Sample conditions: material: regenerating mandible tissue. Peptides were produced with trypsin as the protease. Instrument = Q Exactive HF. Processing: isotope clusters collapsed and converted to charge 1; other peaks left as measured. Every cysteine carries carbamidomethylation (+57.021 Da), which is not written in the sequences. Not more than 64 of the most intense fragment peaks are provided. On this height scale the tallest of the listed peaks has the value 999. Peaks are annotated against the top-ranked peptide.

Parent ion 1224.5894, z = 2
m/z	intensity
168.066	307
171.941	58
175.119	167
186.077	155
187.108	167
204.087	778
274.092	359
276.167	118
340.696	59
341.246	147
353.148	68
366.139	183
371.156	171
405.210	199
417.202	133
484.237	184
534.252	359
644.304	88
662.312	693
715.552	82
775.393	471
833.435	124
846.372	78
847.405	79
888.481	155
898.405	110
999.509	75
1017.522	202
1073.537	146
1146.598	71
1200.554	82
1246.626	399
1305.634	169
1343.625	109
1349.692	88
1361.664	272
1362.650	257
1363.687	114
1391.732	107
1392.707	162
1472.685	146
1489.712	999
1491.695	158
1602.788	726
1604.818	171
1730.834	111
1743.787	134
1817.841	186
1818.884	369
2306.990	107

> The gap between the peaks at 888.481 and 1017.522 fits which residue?
The interval measures 129.041 and matches glutamate (E), residue mass 129.043.

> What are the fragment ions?
175.119 y1+; 276.167 y2+; 405.210 y3+; 534.252 y4+; 662.312 y5+; 775.393 y6+; 888.481 y7+; 1017.522 y8+; 1246.626 y10+; 1361.664 y11+; 1489.712 y12+; 1602.788 y13+; 644.304 y5-H2O+; 999.509 y8-H2O+; 1472.685 y12-NH3+; 371.156 b4-H2O+; 484.237 b5-H2O+; 187.108 a2+

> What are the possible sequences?
1) DVSSLESQLQDTQELLQEETR 99%

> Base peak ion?
m/z 1489.712 corresponds to y12+, i.e. the last 12 residues (QDTQELLQEETR), charge 1+.

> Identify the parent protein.
Myosin-10 isoform X1 (myh10, A0A8M3BA62), residues 1350 to 1370.

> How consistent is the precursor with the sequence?
Theoretical m/z 1224.5905; mass error -0.9 ppm.

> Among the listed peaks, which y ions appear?
y1, y2, y3, y4, y5, y6, y7, y8, y10, y11, y12 and y13.